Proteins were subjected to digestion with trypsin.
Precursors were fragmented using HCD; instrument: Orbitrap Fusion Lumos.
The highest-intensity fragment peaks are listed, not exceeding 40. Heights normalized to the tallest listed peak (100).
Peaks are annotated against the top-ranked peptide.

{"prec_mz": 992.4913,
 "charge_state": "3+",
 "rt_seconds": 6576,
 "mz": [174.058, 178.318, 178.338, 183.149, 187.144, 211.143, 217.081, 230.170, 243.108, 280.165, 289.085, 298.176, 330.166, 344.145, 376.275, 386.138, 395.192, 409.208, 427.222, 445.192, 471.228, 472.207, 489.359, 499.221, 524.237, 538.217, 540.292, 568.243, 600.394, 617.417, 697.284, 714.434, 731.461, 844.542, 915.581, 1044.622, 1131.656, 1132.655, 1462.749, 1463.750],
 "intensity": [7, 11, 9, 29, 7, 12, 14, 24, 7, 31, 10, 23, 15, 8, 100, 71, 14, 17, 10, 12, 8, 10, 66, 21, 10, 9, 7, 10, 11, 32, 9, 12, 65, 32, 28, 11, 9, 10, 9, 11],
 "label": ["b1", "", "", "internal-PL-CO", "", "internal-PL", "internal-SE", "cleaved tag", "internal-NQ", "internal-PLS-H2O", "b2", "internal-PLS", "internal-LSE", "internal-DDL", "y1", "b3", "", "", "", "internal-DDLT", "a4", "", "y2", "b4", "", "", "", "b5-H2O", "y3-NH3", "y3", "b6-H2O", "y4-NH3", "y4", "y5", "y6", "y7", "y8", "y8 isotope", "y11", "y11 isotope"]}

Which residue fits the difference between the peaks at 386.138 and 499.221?
It works out to 113.083, which fits leucine or isoleucine (L/I) (residue mass 113.084).

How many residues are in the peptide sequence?
Residues: 24.

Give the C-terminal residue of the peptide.
Lysine, written K.

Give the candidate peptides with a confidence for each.
1. (ac)-MDPLSELQDDLTLDDTSEALNQLK(tmt)	almost certain

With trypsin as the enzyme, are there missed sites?
None present.

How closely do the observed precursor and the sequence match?
Compared with the calculated m/z (992.4917), the error amounts to -0.4 ppm.

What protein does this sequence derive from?
Rho GTPase-activating protein 1 (ARHGAP1, Q07960), residues 1 to 24.